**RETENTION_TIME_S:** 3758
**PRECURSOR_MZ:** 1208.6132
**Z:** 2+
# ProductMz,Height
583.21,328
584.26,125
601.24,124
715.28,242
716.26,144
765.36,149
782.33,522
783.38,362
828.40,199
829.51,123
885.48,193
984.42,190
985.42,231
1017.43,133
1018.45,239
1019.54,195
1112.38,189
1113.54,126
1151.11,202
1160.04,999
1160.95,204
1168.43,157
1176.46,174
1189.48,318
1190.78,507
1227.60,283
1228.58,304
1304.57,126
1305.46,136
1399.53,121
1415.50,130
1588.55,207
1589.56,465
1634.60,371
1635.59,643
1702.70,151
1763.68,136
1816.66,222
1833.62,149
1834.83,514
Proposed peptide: [TMT6plex]-LEENLGVQDYEDQAPPTIR
ID confidence: 99%
Mods: a TMT 6/10/11-plex tag on the N-terminus
Molecular formula: C102[13C]4H167N26[15N]O37
Monoisotopic mass: 2415.2121 Da
Precursor error: -0.1 ppm
Matched intensity: 43%
Bonds covered: 9 of 18
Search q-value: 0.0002
Observed mass: 2415.212 Da
Residues whose order the peaks leave open: L1-E3, Y10-D12, Q13-A14, P15-R19
Matched peaks: y5 583.21, y7 +QA 782.33, y10 +YED 1189.48, y11 +D 1304.57, y14 +GVQ 1588.55, b3 +[TMT6plex]-LEE 601.24, b4 +N 715.28, b5 +L 828.40, b6 +G 885.48, b7 +V 984.42, b8 +Q 1112.38, b9 +D 1227.60, b12 +YED 1634.60, b14 +QA 1833.62, y7-NH3 765.36, y12-NH3 1415.50, b14-NH3 1816.66, y5 13C 584.26, b4 13C 716.26, b5 13C 829.51, b8 13C 1113.54

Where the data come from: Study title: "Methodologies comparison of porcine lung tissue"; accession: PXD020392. The sample analysed here came from Sus scrofa domesticus. Protein digestion was performed with trypsin. Fragmentation: CID; instrument: Orbitrap Fusion Lumos. Fragment masses are of low resolution, good to about 0.5 m/z.